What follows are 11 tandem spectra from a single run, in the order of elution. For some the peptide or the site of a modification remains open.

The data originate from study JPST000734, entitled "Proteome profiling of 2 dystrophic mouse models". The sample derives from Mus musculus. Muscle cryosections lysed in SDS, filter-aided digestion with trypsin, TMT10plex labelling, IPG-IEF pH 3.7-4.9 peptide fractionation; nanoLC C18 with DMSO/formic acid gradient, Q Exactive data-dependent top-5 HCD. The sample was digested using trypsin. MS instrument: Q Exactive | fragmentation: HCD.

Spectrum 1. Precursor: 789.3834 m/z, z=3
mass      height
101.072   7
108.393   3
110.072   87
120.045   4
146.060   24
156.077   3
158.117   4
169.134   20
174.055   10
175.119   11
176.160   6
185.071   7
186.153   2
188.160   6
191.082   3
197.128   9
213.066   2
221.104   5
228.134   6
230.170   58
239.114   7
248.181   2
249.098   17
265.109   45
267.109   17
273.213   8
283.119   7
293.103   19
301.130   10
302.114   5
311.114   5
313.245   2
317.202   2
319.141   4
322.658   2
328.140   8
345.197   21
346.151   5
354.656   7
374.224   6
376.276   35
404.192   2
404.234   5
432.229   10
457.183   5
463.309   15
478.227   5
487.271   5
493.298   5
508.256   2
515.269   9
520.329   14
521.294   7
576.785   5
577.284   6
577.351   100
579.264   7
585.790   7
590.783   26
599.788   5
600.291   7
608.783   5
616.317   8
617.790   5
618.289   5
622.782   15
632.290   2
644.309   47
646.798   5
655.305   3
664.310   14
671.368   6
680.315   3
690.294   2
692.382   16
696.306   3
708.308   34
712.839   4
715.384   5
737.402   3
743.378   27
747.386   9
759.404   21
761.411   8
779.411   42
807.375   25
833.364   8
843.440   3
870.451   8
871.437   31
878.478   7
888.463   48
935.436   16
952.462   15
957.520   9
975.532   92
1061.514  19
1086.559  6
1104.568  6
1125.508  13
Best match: [+229.1629]-DSM[+15.9949]EVQW[+3.9949]HEPVSDGGSK[+229.1629] (confidence 90%)
PTMs: a TMT 6/10/11-plex tag on the N-terminus, oxidation on M3, oxidation to kynurenine on W7 and a TMT 6/10/11-plex tag on K17
Elemental formula: C94[13C]8H158N24[15N]2O36S
Share of listed intensity explained: 65%
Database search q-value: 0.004
Fragment matches:
Q immonium: 101.07
H immonium: 110.07
PV-CO internal: 169.13
PV internal: 197.13
VQ internal: 228.13
intact tag: 230.17
HE-CO internal: 239.11
HE-H2O internal: 249.10
HE internal: 267.11
a1: 317.20
QW[+3.9949] internal: 319.14
W[+3.9949]H internal: 328.14
b1: 345.20
y1: 376.28
a2: 404.23
b2: 432.23
W[+3.9949]HE internal: 457.18
y2: 463.31
b3-CH4SO: 515.27
y3: 520.33
y4: 577.35
b3: 579.26
b8-H2O^2+: 622.78
b4-CH4SO: 644.31
a4: 680.32
b4-H2O: 690.29
y5: 692.38
b9^2+: 696.31
b4: 708.31
b5-CH4SO: 743.38
y6: 779.41
b5: 807.38
b6-CH4SO: 871.44
y7: 878.48
b6: 935.44
y8-H2O: 957.52
y8: 975.53
b7-CH4SO: 1061.51
y9-H2O: 1086.56
y9: 1104.57
b7: 1125.51

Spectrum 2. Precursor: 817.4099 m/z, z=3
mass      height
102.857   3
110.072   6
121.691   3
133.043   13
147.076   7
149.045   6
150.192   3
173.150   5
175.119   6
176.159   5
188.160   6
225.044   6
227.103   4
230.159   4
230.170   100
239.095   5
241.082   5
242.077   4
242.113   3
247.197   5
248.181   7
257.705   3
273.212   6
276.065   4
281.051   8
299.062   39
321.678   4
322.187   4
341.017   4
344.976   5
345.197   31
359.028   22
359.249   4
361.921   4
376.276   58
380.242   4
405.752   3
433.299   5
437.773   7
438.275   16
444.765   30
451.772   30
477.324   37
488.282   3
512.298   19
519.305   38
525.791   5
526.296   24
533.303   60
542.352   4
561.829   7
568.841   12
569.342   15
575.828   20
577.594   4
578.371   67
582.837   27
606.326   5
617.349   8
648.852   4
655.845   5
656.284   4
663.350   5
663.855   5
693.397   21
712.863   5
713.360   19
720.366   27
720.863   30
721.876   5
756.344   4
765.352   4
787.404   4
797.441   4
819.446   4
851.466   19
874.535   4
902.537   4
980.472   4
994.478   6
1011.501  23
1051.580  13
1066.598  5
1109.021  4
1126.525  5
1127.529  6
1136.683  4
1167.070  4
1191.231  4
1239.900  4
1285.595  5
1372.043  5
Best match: [+229.1629]-DK[+229.1629]GE[+14.0157]YVC[+57.0215]DC[+57.0215]GTDTTK[+229.1629] (confidence 80%); alternatively [+229.1629]-DK[+229.1629]GEYVC[+57.0215]D[+14.0157]C[+57.0215]GTDTTK[+229.1629] (confidence 10%)
The peaks do not settle the modification site.
Fragment matches (top candidate):
C(cam) immonium: 133.04
y2-H2O^2+: 230.16
intact tag: 230.17
b1: 345.20
y1-NH3: 359.25
y1: 376.28
b3^2+: 380.24
b4^2+: 451.77
y2: 477.32
b5^2+: 533.30
y3: 578.37
b6^2+: 582.84
y4: 693.40
b8^2+: 720.37
b8^2+ iso1: 720.86
y6: 851.47
a4: 874.54
b4: 902.54
y7-NH3: 994.48
y7: 1011.50
y8: 1126.53
y8 iso1: 1127.53

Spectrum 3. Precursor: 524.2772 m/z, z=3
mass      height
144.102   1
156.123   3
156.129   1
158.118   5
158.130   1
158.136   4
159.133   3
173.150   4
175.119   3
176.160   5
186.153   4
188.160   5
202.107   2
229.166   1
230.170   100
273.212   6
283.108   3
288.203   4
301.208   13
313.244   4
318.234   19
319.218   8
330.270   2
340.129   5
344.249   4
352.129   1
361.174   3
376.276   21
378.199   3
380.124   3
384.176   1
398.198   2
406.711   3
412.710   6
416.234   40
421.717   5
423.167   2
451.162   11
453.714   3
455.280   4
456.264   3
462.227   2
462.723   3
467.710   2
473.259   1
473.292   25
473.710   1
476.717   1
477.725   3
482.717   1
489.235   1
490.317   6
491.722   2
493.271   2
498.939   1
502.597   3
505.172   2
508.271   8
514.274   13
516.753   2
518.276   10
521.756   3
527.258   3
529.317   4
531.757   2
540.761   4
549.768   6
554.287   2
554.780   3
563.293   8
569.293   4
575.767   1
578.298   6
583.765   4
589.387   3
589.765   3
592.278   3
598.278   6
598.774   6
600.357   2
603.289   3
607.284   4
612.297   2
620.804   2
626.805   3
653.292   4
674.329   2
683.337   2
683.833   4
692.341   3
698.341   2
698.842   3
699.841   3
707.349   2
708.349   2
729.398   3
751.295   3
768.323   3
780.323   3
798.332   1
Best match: none found

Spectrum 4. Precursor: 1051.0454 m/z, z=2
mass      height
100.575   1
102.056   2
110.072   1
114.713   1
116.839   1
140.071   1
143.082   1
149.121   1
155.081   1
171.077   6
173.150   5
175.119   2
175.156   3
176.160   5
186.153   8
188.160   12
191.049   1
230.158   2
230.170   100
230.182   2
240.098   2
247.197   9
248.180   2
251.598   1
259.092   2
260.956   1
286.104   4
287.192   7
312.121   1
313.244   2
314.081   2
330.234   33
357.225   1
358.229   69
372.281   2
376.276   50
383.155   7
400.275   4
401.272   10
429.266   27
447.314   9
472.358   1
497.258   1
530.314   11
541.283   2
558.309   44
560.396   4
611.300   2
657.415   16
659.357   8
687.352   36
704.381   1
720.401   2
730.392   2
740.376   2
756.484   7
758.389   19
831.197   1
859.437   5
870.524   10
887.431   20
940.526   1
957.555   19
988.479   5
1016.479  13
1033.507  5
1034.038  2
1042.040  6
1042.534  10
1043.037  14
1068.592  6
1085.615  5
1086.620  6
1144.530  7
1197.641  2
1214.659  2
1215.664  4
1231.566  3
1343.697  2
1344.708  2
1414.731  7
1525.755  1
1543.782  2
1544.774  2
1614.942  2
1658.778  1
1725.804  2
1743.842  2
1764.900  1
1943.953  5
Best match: [+229.1629]-QAEEAEEQSNVN[-17.0265]LAK[+229.1629] (confidence 75%); alternatively something unlisted (confidence 25%)
Fragment matches:
E immonium: 102.06
intact tag: 230.17
EE internal: 259.09
a1: 330.23
b1: 358.23
y1: 376.28
a2: 401.27
b2: 429.27
y2: 447.31
a3: 530.31
b3-NH3: 541.28
b3: 558.31
y3: 560.40
y4: 657.42
a4: 659.36
b4: 687.35
a5: 730.39
b5-H2O: 740.38
y5: 756.48
b5: 758.39
a6: 859.44
y6: 870.52
b6: 887.43
y7-NH3: 940.53
y7: 957.56
a7: 988.48
b7: 1016.48
p-H2O^2+: 1042.04
p-NH3^2+: 1042.53
p-NH3^2+ iso1: 1043.04
y8-NH3: 1068.59
y8: 1085.62
y8 iso1: 1086.62
b8: 1144.53
y9-NH3: 1197.64
y9: 1214.66
b9: 1231.57
y10: 1343.70
y10 iso1: 1344.71
y11: 1414.73
y12: 1543.78
y12 iso1: 1544.77
b14: 1725.80

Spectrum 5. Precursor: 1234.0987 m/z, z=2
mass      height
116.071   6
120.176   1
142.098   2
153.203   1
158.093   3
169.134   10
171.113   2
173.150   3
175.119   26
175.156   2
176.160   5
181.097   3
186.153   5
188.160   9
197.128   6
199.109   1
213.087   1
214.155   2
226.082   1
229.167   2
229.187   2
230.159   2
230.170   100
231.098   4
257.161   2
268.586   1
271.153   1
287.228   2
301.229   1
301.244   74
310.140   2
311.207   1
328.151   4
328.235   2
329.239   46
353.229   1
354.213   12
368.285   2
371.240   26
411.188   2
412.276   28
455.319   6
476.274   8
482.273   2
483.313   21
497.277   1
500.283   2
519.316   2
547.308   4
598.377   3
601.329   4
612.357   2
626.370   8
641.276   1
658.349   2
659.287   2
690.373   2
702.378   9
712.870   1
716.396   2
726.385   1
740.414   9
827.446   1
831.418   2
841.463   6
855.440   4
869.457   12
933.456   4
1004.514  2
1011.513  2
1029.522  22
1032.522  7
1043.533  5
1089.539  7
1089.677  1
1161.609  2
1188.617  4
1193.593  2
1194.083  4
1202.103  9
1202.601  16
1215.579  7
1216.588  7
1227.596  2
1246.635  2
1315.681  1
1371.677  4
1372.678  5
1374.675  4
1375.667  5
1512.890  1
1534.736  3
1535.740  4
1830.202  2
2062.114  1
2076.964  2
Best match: [+229.1629]-VM[+15.9949]AE[+14.0157]NEYGVGEPTETTEPVR (confidence 80%); alternatively [+229.1629]-VM[+15.9949]AENE[+14.0157]YGVGEPTETTEPVR (confidence 5%)
The peaks do not settle the modification site.
Fragment matches (top candidate):
y1-NH3: 158.09
PV-CO internal: 169.13
PT-CO internal: 171.11
y1: 175.12
PT-H2O internal: 181.10
PV internal: 197.13
PT internal: 199.11
TE-H2O internal: 213.09
intact tag: 230.17
TE internal: 231.10
y2-NH3: 257.16
a1: 301.24
EPT-H2O internal: 310.14
EPT internal: 328.15
b1: 329.24
y3-H2O: 353.23
y3-NH3: 354.21
y3: 371.24
b2-CH4SO: 412.28
b2: 476.27
y4-H2O: 482.27
b3-CH4SO: 483.31
y4: 500.28
a3: 519.32
b3: 547.31
y5: 601.33
b4-CH4SO: 626.37
PTETTE internal: 659.29
b4: 690.37
y6: 702.38
b5-CH4SO: 740.41
y7: 831.42
b6-CH4SO: 869.46
b6: 933.46
y9-H2O: 1011.51
y9: 1029.52
b7-CH4SO: 1032.52
b8-CH4SO: 1089.54
b9-CH4SO: 1188.62
p-CH4SO^2+: 1202.10
p-CH4SO^2+ iso1: 1202.60
y11: 1215.58
y11 iso1: 1216.59
y13: 1371.68
y13 iso1: 1372.68
b11-CH4SO: 1374.68
b11-CH4SO iso1: 1375.67
y14: 1534.74
y14 iso1: 1535.74

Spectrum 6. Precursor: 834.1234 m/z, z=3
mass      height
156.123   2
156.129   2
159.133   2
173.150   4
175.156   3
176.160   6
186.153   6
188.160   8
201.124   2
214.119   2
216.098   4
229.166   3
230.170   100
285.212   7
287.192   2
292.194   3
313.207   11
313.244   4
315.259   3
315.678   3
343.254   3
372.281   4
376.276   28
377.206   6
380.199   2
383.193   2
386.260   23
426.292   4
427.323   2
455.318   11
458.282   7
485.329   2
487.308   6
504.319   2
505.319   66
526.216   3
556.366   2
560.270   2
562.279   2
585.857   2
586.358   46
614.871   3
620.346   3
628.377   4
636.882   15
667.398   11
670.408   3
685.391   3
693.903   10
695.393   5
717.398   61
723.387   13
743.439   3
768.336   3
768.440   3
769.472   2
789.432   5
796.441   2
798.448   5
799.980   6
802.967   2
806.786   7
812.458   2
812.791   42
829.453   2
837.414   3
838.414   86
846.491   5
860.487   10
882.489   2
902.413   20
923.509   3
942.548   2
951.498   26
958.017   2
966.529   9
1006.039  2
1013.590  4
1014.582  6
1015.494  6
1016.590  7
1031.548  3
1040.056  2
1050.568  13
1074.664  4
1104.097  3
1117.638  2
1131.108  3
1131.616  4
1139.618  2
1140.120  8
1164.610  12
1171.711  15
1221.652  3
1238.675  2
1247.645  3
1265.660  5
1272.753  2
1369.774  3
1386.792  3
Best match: [+229.1629]-M[+15.9949]LD[-18.0106]AEDIVNTPK[+229.1629]PDEK[+229.1629] (confidence 45%); alternatively [+229.1629]-M[+15.9949]LDAED[-18.0106]IVNTPK[+229.1629]PDEK[+229.1629] (confidence 40%); alternatively [+229.1629]-M[+15.9949]LDAE[-18.0106]DIVNTPK[+229.1629]PDEK[+229.1629] (confidence 5%)
The peaks do not settle the modification site.
Fragment matches (top candidate):
intact tag: 230.17
y1: 376.28
b1: 377.21
b2-CH4SO: 426.29
y2-H2O: 487.31
y2: 505.32
TPK[+229.1629] internal: 556.37
y6^2+: 586.36
y3: 620.35
y7^2+: 636.88
PK[+229.1629]PD internal: 667.40
NTPK[+229.1629] internal: 670.41
y8-NH3^2+: 685.39
y8^2+: 693.90
y4: 717.40
b5-CH4SO: 723.39
y9^2+: 743.44
PK[+229.1629]PDE internal: 796.44
y10^2+: 799.98
p-CH4SO^3+: 812.79
b6-CH4SO: 838.41
b6: 902.41
b7-CH4SO: 951.50
y14^2+: 1006.04
b7: 1015.49
b8-CH4SO: 1050.57
y5: 1074.66
b9-CH4SO: 1164.61
y6: 1171.71
b10-CH4SO: 1265.66
y7: 1272.75
y8-NH3: 1369.77
y8: 1386.79

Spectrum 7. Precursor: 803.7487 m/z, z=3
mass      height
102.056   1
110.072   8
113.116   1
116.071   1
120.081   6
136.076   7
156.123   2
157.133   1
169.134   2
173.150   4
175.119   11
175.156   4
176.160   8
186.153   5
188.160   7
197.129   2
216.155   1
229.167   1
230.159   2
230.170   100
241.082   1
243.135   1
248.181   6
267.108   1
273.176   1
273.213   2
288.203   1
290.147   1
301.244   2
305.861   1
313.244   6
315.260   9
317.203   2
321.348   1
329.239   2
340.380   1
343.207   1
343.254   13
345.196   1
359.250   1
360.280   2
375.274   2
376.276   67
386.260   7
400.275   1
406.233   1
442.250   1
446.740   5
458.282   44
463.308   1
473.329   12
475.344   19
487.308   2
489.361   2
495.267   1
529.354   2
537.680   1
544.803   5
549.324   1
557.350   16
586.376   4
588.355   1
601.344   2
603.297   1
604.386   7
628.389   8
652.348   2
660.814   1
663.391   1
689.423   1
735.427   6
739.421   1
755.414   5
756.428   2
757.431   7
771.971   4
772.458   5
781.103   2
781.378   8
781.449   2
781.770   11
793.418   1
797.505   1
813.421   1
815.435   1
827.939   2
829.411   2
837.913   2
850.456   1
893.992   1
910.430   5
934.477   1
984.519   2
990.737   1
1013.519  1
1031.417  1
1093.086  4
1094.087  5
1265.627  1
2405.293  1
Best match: [+229.1629]-IDVAEEEK[+229.1629]YDMEVK[+229.1629] and an aluminium ion in place of three protons (+23.958 Da), position not fixed by the fragments (confidence 90%)
Fragment matches:
E immonium: 102.06
Y immonium: 136.08
intact tag: 230.17
a1: 315.26
b1: 343.25
y1-NH3: 359.25
y1: 376.28
b2: 458.28
y2: 475.34
EK[+229.1629] internal: 487.31
a3: 529.35
b3: 557.35
y3-H2O: 586.38
y3: 604.39
b4: 628.39
y4: 735.43
b10^2+: 837.91
y5: 850.46
b6: 910.43
y6: 1013.52

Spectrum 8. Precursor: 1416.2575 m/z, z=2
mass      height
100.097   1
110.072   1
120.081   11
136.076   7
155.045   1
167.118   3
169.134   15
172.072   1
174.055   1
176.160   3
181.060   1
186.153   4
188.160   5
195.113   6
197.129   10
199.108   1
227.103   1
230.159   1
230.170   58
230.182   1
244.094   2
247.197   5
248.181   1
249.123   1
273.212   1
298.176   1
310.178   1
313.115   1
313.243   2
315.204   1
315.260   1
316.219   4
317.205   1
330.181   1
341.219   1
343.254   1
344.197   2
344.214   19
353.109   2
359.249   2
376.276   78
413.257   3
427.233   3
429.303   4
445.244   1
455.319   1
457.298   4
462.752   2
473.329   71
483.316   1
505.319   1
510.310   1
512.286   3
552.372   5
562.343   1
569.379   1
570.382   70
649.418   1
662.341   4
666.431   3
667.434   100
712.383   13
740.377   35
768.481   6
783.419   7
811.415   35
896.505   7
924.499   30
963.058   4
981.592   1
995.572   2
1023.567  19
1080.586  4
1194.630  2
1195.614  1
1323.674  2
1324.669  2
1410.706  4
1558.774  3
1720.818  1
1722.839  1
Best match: [+229.1629]-NID[-18.0106]GEALVGNESFYPVFTPPPK[+229.1629] (confidence 75%); alternatively [+229.1629]-NIDGE[-18.0106]ALVGNESFYPVFTPPPK[+229.1629] (confidence 15%)
The peaks do not settle the modification site.
Fragment matches (top candidate):
F immonium: 120.08
Y immonium: 136.08
D[-18.0106]G internal: 155.05
PP-CO internal: 167.12
PV-CO internal: 169.13
GN internal: 172.07
PP internal: 195.11
PV internal: 197.13
TP internal: 199.11
intact tag: 230.17
NE internal: 244.09
FT internal: 249.12
a1: 316.22
ALVG internal: 341.22
PVF internal: 344.20
b1: 344.21
y1-NH3: 359.25
y1: 376.28
a2: 429.30
PVFT internal: 445.24
y2-H2O: 455.32
b2: 457.30
y2: 473.33
y3-H2O: 552.37
y3: 570.38
y4: 667.43
a5: 712.38
b5: 740.38
y5: 768.48
a6: 783.42
b6: 811.42
a7: 896.51
b7: 924.50
a8: 995.57
b8: 1023.57
b9: 1080.59
b10: 1194.63
b11: 1323.67
b11 iso1: 1324.67
b12: 1410.71

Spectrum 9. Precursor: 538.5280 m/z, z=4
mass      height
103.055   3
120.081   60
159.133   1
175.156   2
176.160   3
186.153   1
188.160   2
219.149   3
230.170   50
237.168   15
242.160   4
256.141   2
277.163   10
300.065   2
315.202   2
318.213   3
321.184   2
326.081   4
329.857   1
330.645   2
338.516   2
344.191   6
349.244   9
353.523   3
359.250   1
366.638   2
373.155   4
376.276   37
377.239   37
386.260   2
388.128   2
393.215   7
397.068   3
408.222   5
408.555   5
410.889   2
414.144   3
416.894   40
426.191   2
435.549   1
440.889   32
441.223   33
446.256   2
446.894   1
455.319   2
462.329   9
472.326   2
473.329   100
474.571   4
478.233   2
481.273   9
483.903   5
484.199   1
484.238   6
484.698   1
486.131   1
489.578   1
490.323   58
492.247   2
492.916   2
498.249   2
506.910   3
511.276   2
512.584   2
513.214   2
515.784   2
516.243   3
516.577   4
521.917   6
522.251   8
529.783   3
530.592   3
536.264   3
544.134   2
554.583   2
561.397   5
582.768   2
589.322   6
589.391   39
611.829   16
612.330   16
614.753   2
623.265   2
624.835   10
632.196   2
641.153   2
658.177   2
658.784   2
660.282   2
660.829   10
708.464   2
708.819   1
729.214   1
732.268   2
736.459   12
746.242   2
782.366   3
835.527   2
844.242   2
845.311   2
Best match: [+229.1629]-FLVFVANFDENDPK[+229.1629] and a calcium ion in place of two protons (+37.947 Da), position not fixed by the fragments (confidence 90%)
Fragment matches:
F immonium: 120.08
intact tag: 230.17
y2^2+: 237.17
a1: 349.24
y1-NH3: 359.25
y1: 376.28
b1: 377.24
D[+37.9469]EN internal: 397.07
y2-H2O: 455.32
a2: 462.33
y2: 473.33
y6-NH3^2+: 484.20
y6-NH3^2+ iso1: 484.70
ANFD[+37.9469] internal: 486.13
b2: 490.32
NFD[+37.9469]E internal: 544.13
a3: 561.40
b3: 589.39
y8-NH3^2+: 614.75
y8^2+: 623.27
y9^2+: 658.78
a4: 708.46
b4: 736.46
b5: 835.53

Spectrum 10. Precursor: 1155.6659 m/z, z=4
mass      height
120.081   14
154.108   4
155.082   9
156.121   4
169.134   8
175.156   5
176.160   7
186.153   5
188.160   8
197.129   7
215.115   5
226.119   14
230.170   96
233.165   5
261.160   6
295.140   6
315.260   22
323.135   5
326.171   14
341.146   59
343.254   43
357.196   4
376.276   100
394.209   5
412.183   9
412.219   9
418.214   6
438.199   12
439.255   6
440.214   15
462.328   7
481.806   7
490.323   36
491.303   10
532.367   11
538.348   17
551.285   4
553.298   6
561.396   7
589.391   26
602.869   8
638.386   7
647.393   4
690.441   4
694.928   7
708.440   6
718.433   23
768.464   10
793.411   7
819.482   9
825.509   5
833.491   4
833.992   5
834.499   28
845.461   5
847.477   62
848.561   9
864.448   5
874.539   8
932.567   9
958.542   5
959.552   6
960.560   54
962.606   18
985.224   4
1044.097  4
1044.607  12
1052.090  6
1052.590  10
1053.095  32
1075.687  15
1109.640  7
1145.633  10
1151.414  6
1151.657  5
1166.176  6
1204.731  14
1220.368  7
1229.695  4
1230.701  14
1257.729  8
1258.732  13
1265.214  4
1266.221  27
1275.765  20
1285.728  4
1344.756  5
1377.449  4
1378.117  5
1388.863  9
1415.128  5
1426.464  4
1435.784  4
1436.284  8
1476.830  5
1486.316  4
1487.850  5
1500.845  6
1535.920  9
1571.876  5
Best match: [+229.1629]-LFVEEIPVEIIRPPQDILEAPGADVIFLAELNK[+229.1629]DK[+229.1629] via the M+1 peak (confidence 99%)
PTMs: a TMT 6/10/11-plex tag on the N-terminus, a TMT 6/10/11-plex tag on K33 and a TMT 6/10/11-plex tag on K35
Elemental formula: C206[13C]12H352N45[15N]3O60
Share of listed intensity explained: 82%
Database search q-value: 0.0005
Fragment matches:
F immonium: 120.08
PG internal: 155.08
PV-CO internal: 169.13
PV internal: 197.13
PQ internal: 226.12
intact tag: 230.17
IF-CO internal: 233.17
IF internal: 261.16
a1: 315.26
PVE internal: 326.17
PQD internal: 341.15
b1: 343.25
y1: 376.28
PPQD internal: 438.20
EIPV internal: 439.26
PGADV internal: 440.21
a2: 462.33
y4^2+: 481.81
b2: 490.32
y2: 491.30
y5^2+: 538.35
PPQDI internal: 551.29
PGADVI internal: 553.30
a3: 561.40
b3: 589.39
y6^2+: 602.87
y7^2+: 638.39
a4: 690.44
y8^2+: 694.93
PVEIIR internal: 708.44
b4: 718.43
y9^2+: 768.46
a5: 819.48
b12^2+: 834.50
b5: 847.48
y3: 848.56
y11^2+: 874.54
a6: 932.57
b6: 960.56
y4: 962.61
b16-H2O^2+: 1044.10
y15^2+: 1044.61
b16^2+: 1053.10
y5: 1075.69
b17^2+: 1109.64
b18^2+: 1166.18
y6: 1204.73
y29^3+: 1220.37
b19^2+: 1230.70
y19^2+: 1257.73
y7-NH3: 1258.73
b20^2+: 1266.22
y7: 1275.77
b9: 1285.73
y8: 1388.86
b34^3+: 1415.13
b24^2+: 1436.28
b25-H2O^2+: 1476.83
y9: 1535.92

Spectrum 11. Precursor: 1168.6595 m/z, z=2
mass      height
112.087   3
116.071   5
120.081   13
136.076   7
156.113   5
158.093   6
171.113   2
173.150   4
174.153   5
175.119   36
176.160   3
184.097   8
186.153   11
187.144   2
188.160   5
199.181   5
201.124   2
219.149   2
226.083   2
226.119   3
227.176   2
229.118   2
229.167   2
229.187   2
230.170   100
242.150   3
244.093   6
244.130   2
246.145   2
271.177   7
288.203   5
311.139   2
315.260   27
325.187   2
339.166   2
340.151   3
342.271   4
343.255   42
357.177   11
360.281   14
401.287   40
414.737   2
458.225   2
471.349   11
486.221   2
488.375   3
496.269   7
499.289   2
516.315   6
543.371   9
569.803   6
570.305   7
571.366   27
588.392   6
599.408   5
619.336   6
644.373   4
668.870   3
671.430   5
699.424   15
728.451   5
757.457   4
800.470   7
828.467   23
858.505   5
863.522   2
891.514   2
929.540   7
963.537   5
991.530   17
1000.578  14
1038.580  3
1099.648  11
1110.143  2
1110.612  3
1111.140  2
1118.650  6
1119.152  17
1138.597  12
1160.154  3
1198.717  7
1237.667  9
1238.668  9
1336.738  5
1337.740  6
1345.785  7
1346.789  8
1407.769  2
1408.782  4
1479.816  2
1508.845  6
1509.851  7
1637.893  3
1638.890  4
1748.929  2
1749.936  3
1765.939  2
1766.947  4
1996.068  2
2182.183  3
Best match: [+229.1629]-LK[+100.0160]QEYFVVAATLQDIIR (confidence 90%)
PTMs: a TMT 6/10/11-plex tag on the N-terminus and succinylation on K2
Elemental formula: C105[13C]4H175N24[15N]O31
Share of listed intensity explained: 76%
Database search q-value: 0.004
Fragment matches:
R-NH3 immonium: 112.09
F immonium: 120.08
Y immonium: 136.08
y1-NH3: 158.09
VA internal: 171.11
y1: 175.12
II-CO internal: 199.18
DI-CO internal: 201.12
AAT-H2O internal: 226.12
II internal: 227.18
DI internal: 229.12
intact tag: 230.17
LQ internal: 242.15
QD internal: 244.09
AAT internal: 244.13
y2-NH3: 271.18
y2: 288.20
YF internal: 311.14
a1: 315.26
b1: 343.26
K[+100.0160]Q internal: 357.18
y3: 401.29
TLQD internal: 458.23
K[+100.0160]QE internal: 486.22
y4-NH3: 499.29
y4: 516.32
a2: 543.37
b2: 571.37
y5: 644.37
b8^2+: 668.87
a3: 671.43
b3: 699.42
y6: 757.46
a4: 800.47
b4: 828.47
y7: 858.51
y8: 929.54
a5: 963.54
b5: 991.53
y9: 1000.58
y10: 1099.65
b6: 1138.60
p-NH3^2+: 1160.15
y11: 1198.72
b7: 1237.67
b7 iso1: 1238.67
b8: 1336.74
b8 iso1: 1337.74
y12: 1345.79
y12 iso1: 1346.79
b9: 1407.77
y13: 1508.85
y13 iso1: 1509.85
y14: 1637.89
y14 iso1: 1638.89
y15-NH3: 1748.93
y15-NH3 iso1: 1749.94
y15: 1765.94
y15 iso1: 1766.95